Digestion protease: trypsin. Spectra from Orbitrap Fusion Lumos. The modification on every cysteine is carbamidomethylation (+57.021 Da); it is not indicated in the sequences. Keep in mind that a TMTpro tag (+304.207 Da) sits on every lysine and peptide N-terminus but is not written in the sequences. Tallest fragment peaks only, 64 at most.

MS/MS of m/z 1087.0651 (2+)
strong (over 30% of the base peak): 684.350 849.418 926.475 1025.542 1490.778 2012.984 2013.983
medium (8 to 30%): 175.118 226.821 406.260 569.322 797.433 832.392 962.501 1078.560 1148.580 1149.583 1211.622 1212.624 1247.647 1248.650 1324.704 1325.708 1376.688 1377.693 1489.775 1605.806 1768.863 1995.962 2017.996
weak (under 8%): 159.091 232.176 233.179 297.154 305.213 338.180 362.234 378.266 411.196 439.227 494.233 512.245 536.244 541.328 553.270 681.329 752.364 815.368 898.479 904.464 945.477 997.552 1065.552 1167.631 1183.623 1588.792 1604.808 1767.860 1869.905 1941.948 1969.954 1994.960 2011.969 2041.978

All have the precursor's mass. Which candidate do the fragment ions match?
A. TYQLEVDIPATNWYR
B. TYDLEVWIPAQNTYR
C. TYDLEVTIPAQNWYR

Selected: B, TYDLEVWIPAQNTYR. Matches (b and y ions) = 6 for A, 22 for B and 14 for C.

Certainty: high, 99%
Labelled peaks:
* 849.418 = y7
* 684.350 = b3
* 926.475 = b5
* 1025.542 = b6
* 1149.583 = y9 isotope
* 406.260 = b1
* 1148.580 = y9
* 1489.775 = y12
* 1212.624 = b7 isotope
* 1211.622 = b7
* 962.501 = y8
* 1247.647 = y10
* 797.433 = b4
* 1325.708 = b8 isotope
* 832.392 = y7-NH3
* 1324.704 = b8
* 175.118 = y1
* 1376.688 = y11
* 569.322 = b2
* 305.213 = intact tag
* 898.479 = a5
* 378.266 = a1
* 1604.808 = y13
* 297.154 = int PAQ
* 1183.623 = a7
* 439.227 = y3
* 536.244 = y4-NH3
* 411.196 = int PAQN
* 553.270 = y4
* 681.329 = y5
* 997.552 = a6
* 159.091 = immonium W
* 752.364 = y6
* 512.245 = int PAQNT
* 541.328 = a2
* 1767.860 = y14
* 338.180 = y2
* 945.477 = y8-NH3